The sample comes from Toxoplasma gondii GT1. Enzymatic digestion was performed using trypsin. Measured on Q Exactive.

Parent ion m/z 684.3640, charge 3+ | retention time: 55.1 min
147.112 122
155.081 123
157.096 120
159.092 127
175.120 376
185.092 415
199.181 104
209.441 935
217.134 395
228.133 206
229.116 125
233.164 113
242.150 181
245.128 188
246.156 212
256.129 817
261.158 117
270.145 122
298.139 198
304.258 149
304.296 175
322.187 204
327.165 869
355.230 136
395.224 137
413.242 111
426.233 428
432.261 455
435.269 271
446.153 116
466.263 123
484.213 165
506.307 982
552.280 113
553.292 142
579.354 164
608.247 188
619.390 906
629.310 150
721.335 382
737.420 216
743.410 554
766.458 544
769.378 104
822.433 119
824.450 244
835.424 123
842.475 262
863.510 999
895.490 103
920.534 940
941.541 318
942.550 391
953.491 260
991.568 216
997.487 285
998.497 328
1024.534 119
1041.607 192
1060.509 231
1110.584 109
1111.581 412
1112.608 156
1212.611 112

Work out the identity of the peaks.
175.120 -> y1 +R, 322.187 -> y2 +F, 435.269 -> y3 +I, 506.307 -> y4 +A, 619.390 -> y5 +L, 766.458 -> y6 +F, 863.510 -> y7 +P, 432.261 -> y7 2+, 920.534 -> y8 +G, 991.568 -> y9 +A, 270.145 -> b3 +APT, 1060.509 -> b11, 466.263 -> b5-H2O, 579.354 -> b6-H2O, 242.150 -> a3

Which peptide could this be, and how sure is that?
1. APTLTLSSSSDAGPFLAIFR (99%)

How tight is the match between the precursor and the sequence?
Error -1.6 ppm vs. calculated m/z 684.3651.

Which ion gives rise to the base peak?
At m/z 863.510: y7, corresponding to the last 7 residues (PFLAIFR), charge 1+.